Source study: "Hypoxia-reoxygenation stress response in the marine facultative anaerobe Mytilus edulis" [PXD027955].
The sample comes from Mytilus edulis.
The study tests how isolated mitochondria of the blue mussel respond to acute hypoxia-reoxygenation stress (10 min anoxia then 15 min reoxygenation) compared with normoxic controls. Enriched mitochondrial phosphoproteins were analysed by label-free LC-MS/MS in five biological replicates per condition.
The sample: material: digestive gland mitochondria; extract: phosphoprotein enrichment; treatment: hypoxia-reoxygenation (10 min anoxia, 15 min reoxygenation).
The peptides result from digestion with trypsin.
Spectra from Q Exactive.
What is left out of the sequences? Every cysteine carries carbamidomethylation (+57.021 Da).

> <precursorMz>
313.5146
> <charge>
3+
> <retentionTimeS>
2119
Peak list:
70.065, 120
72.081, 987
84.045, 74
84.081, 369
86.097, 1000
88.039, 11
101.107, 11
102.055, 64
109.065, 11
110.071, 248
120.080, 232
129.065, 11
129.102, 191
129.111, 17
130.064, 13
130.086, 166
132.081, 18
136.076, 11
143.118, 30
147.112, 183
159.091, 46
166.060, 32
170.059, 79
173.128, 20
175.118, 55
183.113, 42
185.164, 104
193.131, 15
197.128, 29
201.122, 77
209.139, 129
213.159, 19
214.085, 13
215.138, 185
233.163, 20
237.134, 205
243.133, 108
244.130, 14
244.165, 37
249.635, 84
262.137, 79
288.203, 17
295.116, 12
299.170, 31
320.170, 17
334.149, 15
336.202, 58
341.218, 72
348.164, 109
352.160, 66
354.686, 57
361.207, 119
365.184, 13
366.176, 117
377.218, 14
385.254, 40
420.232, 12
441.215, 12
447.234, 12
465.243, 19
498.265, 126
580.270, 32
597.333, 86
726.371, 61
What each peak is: 147.112: y_1 +K, 262.137: y_2 +D, 361.207: y_3 +V, 498.265: y_4 +H, 249.635: y_4²⁺, 597.333: y_5 +V, 299.170: y_5²⁺, 726.371: y_6 +E, 420.232: y_7²⁺ +L, 213.159: b_2 +VL, 129.102: y_1-H2O, 130.086: y_1-NH3, 244.130: y_2-H2O, 354.686: y_6-H2O²⁺, 185.164: a_2, 209.139: internal VH-CO, 215.138: internal LE-CO, 237.134: internal VH, 243.133: internal LE, 336.202: internal VHV, 348.164: internal EVH-H2O, 352.160: internal HVD, 366.176: internal EVH, 465.243: internal EVHV, 72.081: imm. V, 84.045: imm. E-H2O, 84.081: imm. K-NH3, 86.097: imm. L/I, 88.039: imm. D, 101.107: imm. K, 102.055: imm. E, 110.071: imm. H
Rank 1: VLEVHVDK
Confidence: very strong
Competing matches: -
Calculated monoisotopic mass: 937.5233 Da
Error: -1.4 ppm
Intensity explained: 81%
Cleavages seen: 7 of 7
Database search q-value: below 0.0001
Source protein: DNAJA2 (MEDL_25368, A0A8S3RRR5)
Protein positions: 219-226
Stretches of unproven order: none